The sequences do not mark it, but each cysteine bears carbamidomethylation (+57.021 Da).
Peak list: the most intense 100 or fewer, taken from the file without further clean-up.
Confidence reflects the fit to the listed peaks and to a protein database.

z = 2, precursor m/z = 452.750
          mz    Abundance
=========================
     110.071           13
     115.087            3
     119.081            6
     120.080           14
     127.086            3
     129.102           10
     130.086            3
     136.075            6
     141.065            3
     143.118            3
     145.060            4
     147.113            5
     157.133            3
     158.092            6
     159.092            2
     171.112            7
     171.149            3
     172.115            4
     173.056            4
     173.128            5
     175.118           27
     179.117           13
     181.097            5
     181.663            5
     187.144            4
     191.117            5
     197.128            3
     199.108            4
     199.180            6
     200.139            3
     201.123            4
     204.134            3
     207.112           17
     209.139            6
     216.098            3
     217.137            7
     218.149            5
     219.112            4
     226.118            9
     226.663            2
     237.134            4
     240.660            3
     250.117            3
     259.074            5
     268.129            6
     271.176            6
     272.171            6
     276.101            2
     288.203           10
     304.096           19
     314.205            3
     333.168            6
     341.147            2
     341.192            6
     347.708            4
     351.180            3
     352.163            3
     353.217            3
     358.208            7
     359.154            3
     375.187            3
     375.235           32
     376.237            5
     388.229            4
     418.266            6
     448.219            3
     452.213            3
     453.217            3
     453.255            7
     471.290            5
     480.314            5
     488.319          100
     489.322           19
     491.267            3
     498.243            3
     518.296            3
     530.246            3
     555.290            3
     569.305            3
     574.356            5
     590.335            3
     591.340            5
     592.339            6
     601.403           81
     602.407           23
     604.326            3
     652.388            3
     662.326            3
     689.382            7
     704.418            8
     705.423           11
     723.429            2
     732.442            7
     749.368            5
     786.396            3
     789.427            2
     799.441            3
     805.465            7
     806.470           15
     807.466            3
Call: DGMIISLR
Estimated probability: 99%
Alternative assignments: n/a
Modifications: none | Formula: C38H69N11O12S | Explained intensity: 48% | Cleavages seen: 6 of 7 | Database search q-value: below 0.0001 | Protein: SnoaL-like domain-containing protein (Rv0141c, P96818) | Position in protein: 107-114 | Taxon: Mycobacterium tuberculosis | Residues whose order the peaks leave open: D1-G2
Peaks accounted for:
145.060	a2+
158.092	y1-NH3+
173.056	b2+
173.128	int. IS-CO
175.118	y1+
201.123	int. IS
271.176	y2-NH3+
276.101	a3+
288.203	y2+
304.096	b3+
314.205	int. IIS
358.208	y3-NH3+
375.235	y3+
376.237	y3+ isotope
471.290	y4-NH3+
488.319	y4+
489.322	y4+ isotope
601.403	y5+
602.407	y5+ isotope
732.442	y6+

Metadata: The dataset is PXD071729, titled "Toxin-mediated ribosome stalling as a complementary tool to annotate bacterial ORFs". organism=Mycobacterium tuberculosis H37Rv. Cleavage enzyme: trypsin. Measurements were performed with Orbitrap Eclipse as the instrument.